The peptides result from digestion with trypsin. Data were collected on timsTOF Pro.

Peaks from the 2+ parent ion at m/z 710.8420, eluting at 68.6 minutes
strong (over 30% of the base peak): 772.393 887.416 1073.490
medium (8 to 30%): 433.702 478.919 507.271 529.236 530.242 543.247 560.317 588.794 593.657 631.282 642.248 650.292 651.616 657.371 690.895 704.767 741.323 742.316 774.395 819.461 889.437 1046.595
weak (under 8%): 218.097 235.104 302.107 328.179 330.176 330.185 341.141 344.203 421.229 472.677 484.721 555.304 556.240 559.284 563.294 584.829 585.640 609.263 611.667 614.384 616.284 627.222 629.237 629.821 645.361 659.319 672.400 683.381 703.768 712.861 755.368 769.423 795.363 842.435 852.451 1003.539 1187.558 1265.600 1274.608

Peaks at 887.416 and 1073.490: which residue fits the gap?
The interval measures 186.074 and matches tryptophan (W), residue mass 186.079.

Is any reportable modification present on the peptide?
Nope.

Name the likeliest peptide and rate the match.
  FSLWDPDQVWK, 0.99

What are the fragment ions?
235.104: b2
330.185: b3-H2O
341.141: internal-PDQ
529.236: internal-DQVW
560.317: y4
631.282: b5-H2O
755.368: y6-NH3
772.393: y6
887.416: y7
1073.490: y8
1274.608: b10

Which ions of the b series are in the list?
b2 and b10.